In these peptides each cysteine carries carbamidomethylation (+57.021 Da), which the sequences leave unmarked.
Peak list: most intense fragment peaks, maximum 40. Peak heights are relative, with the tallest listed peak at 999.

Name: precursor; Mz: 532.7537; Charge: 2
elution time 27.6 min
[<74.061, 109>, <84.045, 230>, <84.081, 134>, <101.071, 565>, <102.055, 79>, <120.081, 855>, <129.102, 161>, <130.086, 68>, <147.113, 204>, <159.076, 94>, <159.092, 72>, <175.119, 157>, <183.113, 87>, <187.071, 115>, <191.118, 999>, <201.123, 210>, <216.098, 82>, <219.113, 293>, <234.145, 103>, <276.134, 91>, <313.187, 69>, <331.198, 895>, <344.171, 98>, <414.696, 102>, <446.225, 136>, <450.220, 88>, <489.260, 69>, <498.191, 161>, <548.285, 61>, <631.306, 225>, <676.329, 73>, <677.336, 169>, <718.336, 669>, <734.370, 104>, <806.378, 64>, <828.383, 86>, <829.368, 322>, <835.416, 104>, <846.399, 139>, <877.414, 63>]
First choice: AFQSGQDPSK (0.99)
Elemental formula: C45H69N13O17
Precursor error: -0.6 ppm
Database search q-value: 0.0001
Observed mass: 1063.493 Da
Order taken from the database: A1-F2, G5-Q6
Peak identities:
[<74.061, 109> "?", <84.045, 230> "imm Q-NH3", <84.081, 134> "imm K-NH3", <101.071, 565> "imm Q", <102.055, 79> "?", <120.081, 855> "imm F", <129.102, 161> "y1-H2O", <130.086, 68> "y1-NH3", <147.113, 204> "y1", <159.076, 94> "?", <159.092, 72> "?", <175.119, 157> "?", <183.113, 87> "?", <187.071, 115> "?", <191.118, 999> "a2", <201.123, 210> "?", <216.098, 82> "int QS", <219.113, 293> "b2", <234.145, 103> "y2", <276.134, 91> "int FQ", <313.187, 69> "y3-H2O", <331.198, 895> "y3", <344.171, 98> "?", <414.696, 102> "y8-H2O^2", <446.225, 136> "y4", <450.220, 88> "?", <489.260, 69> "?", <498.191, 161> "?", <548.285, 61> "?", <631.306, 225> "y6", <676.329, 73> "?", <677.336, 169> "?", <718.336, 669> "y7", <734.370, 104> "?", <806.378, 64> "?", <828.383, 86> "y8-H2O", <829.368, 322> "y8-NH3", <835.416, 104> "?", <846.399, 139> "y8", <877.414, 63> "?"]

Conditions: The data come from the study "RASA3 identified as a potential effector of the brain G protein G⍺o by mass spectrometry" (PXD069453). organism=Mus musculus. Recorded for this sample: material: whole brain lysate immunoprecipitate; treatment: anti-Gαo IP, GTPγS; dose: 100 µM nucleotide; extract: gel plug in-gel tryptic digest. Proteins were subjected to digestion with trypsin. Setup: Q Exactive Plus, HCD.